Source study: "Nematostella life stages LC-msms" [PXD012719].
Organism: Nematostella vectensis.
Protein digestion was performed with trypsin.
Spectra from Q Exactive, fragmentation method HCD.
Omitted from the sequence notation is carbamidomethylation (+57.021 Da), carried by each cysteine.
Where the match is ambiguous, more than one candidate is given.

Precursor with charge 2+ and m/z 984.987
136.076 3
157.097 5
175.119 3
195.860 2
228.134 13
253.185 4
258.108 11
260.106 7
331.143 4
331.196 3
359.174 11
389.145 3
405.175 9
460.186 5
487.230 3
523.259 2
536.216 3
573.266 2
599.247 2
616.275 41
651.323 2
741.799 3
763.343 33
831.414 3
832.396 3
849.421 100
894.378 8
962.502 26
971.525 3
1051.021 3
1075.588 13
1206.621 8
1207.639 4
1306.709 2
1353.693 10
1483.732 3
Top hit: [+43.0058]-LAMQEFMLLPTGASNFR
How sure: highly likely
Lower-ranked matches: n/a
Bonds covered: 12 of 16
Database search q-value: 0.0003
Protein: Enolase (NEMVEDRAFT_v1g229475, A7S5Z0)
Location: 163-179
Taxon: Nematostella vectensis
Precursor neutral mass: 1967.959 Da
Residues the ladder does not order: P10-T11, G12-A13, S14-F16
Ions assigned: 175.12 y1, 523.26 y4, 651.32 y6, 849.42 y8, 962.50 y9, 1075.59 y10, 1206.62 y11, 1353.69 y12, 157.10 b1, 228.13 b2, 359.17 b3, 487.23 b4, 616.28 b5, 763.34 b6, 894.38 b7, 831.41 y8-H2O, 832.40 y8-NH3, 599.25 b5-NH3, 258.11 internal QE, 260.11 internal MQ, 331.14 internal AMQ, 405.18 internal QEF, 460.19 internal AMQE, 536.22 internal MQEF